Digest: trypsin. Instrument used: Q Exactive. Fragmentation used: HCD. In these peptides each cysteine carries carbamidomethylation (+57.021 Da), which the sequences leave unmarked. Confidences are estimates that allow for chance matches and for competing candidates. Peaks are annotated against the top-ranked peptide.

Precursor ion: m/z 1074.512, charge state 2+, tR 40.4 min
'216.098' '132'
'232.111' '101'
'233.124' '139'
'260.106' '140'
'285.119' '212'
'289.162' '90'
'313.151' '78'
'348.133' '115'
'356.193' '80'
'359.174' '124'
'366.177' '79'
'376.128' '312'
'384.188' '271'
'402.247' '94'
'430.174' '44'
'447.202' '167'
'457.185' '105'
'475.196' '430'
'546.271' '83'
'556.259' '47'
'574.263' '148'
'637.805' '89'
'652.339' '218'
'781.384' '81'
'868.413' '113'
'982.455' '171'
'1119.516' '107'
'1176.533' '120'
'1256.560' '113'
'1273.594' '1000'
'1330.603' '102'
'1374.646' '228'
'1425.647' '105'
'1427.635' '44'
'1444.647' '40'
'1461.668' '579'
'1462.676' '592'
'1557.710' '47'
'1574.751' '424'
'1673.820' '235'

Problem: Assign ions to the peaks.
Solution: 289.162 (y3 +GGR), 402.247 (y4 +L), 652.339 (y6 +SY), 781.384 (y7 +E), 868.413 (y8 +S), 982.455 (y9 +N), 1119.516 (y10 +H), 1176.533 (y11 +G), 1273.594 (y12 +P), 1374.646 (y13 +T), 1461.668 (y14 +S), 1574.751 (y15 +L), 1673.820 (y16 +V), 216.098 (b3 +SGA), 376.128 (b4 +C), 475.196 (b5 +V), 574.263 (b6 +V), 1256.560 (y12-NH3), 1444.647 (y14-NH3), 457.185 (b5-H2O), 556.259 (b6-H2O), 348.133 (a4), 447.202 (a5), 546.271 (a6), 232.111 (int. CV-CO), 260.106 (int. CV), 359.174 (int. CVV), 1462.676 (y14 M+1)

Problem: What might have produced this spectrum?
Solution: SGACVVLSTPGHNSESYLGGR (99%)

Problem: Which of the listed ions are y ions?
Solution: y3, y4, y6, y7, y8, y9, y10, y11, y12, y13, y14, y15 and y16.

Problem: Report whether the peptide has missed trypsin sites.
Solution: No missed sites.